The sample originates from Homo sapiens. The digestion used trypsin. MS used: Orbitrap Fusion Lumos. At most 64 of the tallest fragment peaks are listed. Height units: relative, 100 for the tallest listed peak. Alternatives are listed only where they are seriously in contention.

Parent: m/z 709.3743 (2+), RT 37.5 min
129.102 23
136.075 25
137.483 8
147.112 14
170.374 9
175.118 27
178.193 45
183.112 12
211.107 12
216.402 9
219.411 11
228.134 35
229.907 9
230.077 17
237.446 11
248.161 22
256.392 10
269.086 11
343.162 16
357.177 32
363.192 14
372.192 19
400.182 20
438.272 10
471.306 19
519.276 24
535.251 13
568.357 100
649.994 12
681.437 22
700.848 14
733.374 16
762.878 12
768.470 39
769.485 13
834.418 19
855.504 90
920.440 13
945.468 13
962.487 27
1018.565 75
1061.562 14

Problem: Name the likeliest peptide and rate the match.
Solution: GDGGLYSSLPPAKR, probability 0.99

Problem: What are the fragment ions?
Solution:
- 175.118: y1
- 471.306: y4
- 568.357: y5
- 681.437: y6
- 768.470: y7
- 855.504: y8
- 1018.565: y9
- 230.077: b3
- 400.182: b5
- 269.086: b4-H2O
- 228.134: internal GGL
- 343.162: internal DGGL
- 136.075: imm Y

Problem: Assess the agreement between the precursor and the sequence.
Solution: The theoretical value, m/z 709.3753, yields a relative error of -1.5 ppm.

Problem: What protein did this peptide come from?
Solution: Tumor necrosis factor receptor superfamily member 16 (NGFR, P08138), residues 331 to 344.

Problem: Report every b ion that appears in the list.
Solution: b3 and b5.